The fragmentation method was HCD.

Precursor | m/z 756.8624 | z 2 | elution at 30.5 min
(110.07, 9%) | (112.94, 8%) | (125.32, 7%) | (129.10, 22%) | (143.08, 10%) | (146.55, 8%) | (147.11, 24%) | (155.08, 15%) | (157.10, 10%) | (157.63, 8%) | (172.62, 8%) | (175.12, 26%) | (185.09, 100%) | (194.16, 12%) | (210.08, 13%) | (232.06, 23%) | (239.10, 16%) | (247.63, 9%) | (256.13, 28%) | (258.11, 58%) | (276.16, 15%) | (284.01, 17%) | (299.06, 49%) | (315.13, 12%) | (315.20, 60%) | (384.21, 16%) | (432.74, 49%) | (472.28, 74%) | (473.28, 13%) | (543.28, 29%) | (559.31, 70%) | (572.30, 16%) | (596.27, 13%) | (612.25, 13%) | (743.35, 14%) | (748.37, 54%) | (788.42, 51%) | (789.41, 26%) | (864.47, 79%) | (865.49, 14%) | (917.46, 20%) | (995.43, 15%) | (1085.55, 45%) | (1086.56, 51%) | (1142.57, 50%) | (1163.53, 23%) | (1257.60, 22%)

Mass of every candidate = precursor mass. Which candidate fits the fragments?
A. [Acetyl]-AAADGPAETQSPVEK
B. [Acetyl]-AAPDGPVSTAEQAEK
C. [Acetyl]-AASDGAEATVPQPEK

Candidate A: [Acetyl]-AAADGPAETQSPVEK. Totals of matched b and y ions: 13 for A, 3 for B and 3 for C.

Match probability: 99%
Peak identities: [(147.11, "y1"), (276.16, "y2"), (472.28, "y4"), (559.31, "y5"), (788.42, "y7"), (917.46, "y8"), (1085.55, "y10"), (543.28, "y10(2+)"), (1142.57, "y11"), (1257.60, "y12"), (185.09, "b2"), (256.13, "b3"), (596.27, "b7"), (129.10, "y1-18"), (157.10, "a2"), (143.08, "int AA"), (155.08, "int GP"), (258.11, "int AAD"), (315.13, "int AADG"), (1086.56, "y10 isotope")]